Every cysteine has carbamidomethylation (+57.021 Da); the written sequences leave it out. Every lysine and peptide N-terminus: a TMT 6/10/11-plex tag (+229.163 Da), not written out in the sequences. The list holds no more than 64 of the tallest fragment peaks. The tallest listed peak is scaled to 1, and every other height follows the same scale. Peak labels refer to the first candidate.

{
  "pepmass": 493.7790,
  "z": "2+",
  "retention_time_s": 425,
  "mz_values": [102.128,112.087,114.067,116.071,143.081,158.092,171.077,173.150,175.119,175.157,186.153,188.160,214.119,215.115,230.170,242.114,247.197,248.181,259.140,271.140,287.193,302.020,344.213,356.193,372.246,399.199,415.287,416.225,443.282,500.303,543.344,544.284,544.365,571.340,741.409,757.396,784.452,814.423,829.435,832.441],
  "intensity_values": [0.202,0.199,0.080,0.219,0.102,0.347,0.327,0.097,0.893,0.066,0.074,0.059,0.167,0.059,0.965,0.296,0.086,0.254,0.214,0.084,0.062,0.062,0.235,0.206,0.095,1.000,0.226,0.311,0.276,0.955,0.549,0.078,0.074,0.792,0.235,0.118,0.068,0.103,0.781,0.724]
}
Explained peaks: 399.199 = y4-17; 230.170 = intact tag; 500.303 = b4; 175.119 = y1; 571.340 = b5; 543.344 = a5; 158.092 = y1-17; 171.077 = internal P[Oxidation]G; 416.225 = y4; 242.114 = internal GAP[Oxidation]; 443.282 = b3; 741.409 = b7; 344.213 = b2; 415.287 = a3; 112.087 = Imm-R-17; 214.119 = internal GVG; 143.081 = internal P[Oxidation]G-28; 544.284 = y6; 287.193 = b1
Likeliest peptide: GGVGAP[Oxidation]GAR
Estimated confidence: 0.75
Next best: something unlisted [0.25]

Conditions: The sample originates from Danio rerio. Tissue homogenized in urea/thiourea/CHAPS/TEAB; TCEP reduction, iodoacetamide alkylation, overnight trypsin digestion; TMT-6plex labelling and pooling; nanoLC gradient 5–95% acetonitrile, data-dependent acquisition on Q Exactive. Conditions of this sample: material: testis; time: 21 days exposure. Peptides were produced with trypsin as the protease. Spectrometer: Q Exactive.